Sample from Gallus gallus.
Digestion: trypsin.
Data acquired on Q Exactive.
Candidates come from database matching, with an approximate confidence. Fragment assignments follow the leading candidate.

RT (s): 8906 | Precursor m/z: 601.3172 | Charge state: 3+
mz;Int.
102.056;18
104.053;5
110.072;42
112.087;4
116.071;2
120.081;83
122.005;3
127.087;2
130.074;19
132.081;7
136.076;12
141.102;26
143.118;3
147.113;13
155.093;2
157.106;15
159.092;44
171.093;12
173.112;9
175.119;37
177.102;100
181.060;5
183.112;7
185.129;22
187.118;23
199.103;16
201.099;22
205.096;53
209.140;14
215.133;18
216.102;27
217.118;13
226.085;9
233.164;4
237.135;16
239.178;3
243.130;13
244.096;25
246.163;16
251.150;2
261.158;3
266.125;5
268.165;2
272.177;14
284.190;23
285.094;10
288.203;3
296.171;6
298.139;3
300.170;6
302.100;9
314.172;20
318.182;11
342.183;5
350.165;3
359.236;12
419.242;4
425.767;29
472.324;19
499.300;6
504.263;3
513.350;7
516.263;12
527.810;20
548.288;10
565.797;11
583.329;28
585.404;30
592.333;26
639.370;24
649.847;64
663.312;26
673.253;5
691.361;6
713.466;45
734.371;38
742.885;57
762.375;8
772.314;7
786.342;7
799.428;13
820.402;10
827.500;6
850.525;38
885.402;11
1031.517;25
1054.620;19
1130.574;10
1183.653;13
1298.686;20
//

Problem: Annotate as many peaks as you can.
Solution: Imm-E (102.056), Imm-H (110.072), Imm-R-17 (112.087), Imm-F (120.081), Imm-W (159.092), y1 (175.119), a2 (177.102), LA internal (185.129), b2 (205.096), FL-28 internal (233.164), FL internal (261.158), HQ internal (266.125), b3-18 (300.170), DEG internal (302.100), b3 (318.182), y3 (359.236), y7^2 (425.767), y4 (472.324), y8^2 (499.300), b4 (504.263), y9^2 (527.810), y10-18^2 (583.329), y5 (585.404), y10^2 (592.333), y11^2 (649.847), y6 (713.466), y12-17^2 (734.371), y12^2 (742.885), y13^2 (799.428), y7 (850.525), y9 (1054.620), y10 (1183.653), y11 (1298.686)

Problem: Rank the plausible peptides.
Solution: GFLWDEGFHQLLLAR
Estimated confidence: 99%
Next best: none